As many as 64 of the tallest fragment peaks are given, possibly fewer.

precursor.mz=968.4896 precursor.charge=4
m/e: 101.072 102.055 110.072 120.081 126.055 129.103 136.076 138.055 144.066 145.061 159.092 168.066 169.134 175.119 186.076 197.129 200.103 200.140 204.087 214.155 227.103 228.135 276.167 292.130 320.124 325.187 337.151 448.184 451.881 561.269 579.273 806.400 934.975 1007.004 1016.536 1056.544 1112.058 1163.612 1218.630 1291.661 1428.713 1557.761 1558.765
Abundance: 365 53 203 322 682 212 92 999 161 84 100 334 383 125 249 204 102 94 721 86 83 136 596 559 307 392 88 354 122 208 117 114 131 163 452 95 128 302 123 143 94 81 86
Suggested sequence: (cam)-DFQLFKDGVAQEPVQVGSPTIEHQFPLGAVTSDTR, probability 40%
Neutral mass: 3869.929 Da
Marked peaks: 101.072 (imm Q) | 102.055 (imm E) | 110.072 (imm H) | 120.081 (imm F) | 145.061 (a(1)) | 169.134 (internal PV-CO) | 175.119 (y(1)) | 197.129 (internal PV) | 200.103 (internal AQ) | 200.140 (internal VQ-CO) | 227.103 (internal EP) | 228.135 (internal VQ) | 276.167 (y(2)) | 292.130 (a(2)) | 320.124 (b(2)) | 325.187 (internal PVQ) | 448.184 (b(3)) | 561.269 (b(4)) | 579.273 (y(5)) | 806.400 (y(8)) | 934.975 (y(17) 2+) | 1007.004 (y(19) 2+) | 1016.536 (y(10)) | 1056.544 (y(20) 2+) | 1112.058 (y(21)-NH3 2+) | 1163.612 (y(11)) | 1218.630 (y(23) 2+) | 1291.661 (y(12)) | 1428.713 (y(13)) | 1557.761 (y(14)) | 1558.765 (y(14) isotope)

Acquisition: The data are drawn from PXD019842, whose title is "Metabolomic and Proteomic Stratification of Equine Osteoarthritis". This one is from Equus caballus. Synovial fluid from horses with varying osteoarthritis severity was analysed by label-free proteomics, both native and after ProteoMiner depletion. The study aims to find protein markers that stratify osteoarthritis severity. Experimental condition: material: synovial fluid; extract: native (no depletion). Peptides were generated by digestion with trypsin. Source instrument: Q Exactive.